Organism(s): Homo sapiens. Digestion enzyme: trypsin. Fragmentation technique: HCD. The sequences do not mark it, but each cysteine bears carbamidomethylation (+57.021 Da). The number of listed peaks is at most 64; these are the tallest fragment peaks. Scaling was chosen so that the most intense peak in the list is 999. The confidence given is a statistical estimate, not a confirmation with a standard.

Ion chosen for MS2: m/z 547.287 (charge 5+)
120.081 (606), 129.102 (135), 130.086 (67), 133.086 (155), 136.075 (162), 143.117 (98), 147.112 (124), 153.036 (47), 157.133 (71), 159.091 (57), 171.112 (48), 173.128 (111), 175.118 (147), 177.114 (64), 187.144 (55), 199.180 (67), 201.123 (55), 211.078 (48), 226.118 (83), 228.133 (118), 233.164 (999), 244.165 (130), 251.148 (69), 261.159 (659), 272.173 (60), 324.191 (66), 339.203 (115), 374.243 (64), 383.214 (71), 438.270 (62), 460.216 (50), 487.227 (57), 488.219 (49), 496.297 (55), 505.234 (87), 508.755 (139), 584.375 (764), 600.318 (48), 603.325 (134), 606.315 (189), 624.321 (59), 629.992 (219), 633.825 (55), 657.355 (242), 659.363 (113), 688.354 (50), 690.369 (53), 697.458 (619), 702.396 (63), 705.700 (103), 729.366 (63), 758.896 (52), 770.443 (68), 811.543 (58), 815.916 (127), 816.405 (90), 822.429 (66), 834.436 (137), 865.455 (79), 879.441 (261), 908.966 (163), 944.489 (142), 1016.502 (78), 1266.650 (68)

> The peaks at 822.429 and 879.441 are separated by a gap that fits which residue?
The difference is 57.012, which corresponds to glycine (G), residue mass 57.021.

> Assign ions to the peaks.
m/z 175.118: y(1) +R
m/z 383.214: y(3) +AH
m/z 496.297: y(4) +L
m/z 659.363: y(5) +Y
m/z 822.429: y(6) +Y
m/z 879.441: y(7) +G
m/z 1016.502: y(8) +H
m/z 508.755: y(8)^2
m/z 1266.650: y(10) +HL
m/z 633.825: y(10)^2
m/z 690.369: y(11)^2 +L
m/z 758.896: y(12)^2 +H
m/z 815.916: y(13)^2 +N
m/z 865.455: y(14)^2 +V
m/z 908.966: y(15)^2 +S
m/z 606.315: y(15)^3
m/z 944.489: y(16)^2 +A
m/z 629.992: y(16)^3
m/z 705.700: y(19)^3 +GGL
m/z 505.234: b(5)
m/z 487.227: b(5)-18
m/z 488.219: b(5)-17
m/z 600.318: b(6)-18
m/z 129.102: a(2)
m/z 228.133: int. LGG
m/z 120.081: imm F
m/z 136.075: imm Y

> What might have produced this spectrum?
VGFNSLGGLASVNHLHLHGYYLAHR (prob. 99%)